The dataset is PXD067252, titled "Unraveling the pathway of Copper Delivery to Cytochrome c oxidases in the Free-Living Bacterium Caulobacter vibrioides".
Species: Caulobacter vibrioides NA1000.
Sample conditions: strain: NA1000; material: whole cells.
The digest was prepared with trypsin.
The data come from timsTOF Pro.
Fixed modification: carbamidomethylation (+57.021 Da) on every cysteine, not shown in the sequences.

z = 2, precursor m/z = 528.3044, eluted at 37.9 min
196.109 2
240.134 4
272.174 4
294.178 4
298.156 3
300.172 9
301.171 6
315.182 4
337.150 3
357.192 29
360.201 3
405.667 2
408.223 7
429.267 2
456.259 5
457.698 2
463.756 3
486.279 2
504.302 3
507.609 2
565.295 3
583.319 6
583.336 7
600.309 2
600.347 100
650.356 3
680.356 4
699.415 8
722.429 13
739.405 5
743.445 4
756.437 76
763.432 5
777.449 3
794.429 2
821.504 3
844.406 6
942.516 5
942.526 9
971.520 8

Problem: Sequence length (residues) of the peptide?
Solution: Number of residues: 9.

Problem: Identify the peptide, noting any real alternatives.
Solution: LWGVPSLQR, probability 0.99

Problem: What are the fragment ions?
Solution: 600.347 [y5] | 699.415 [y6] | 756.437 [y7] | 942.516 [y8] | 300.172 [b2] | 357.192 [b3] | 456.259 [b4] | 583.319 [y5-17] | 739.405 [y7-17] | 272.174 [a2]

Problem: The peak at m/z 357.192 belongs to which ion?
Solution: Ion: b3. m/z: 357.192. Corresponds to the first 3 residues (LWG), charge 1+.

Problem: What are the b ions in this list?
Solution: b2, b3 and b4.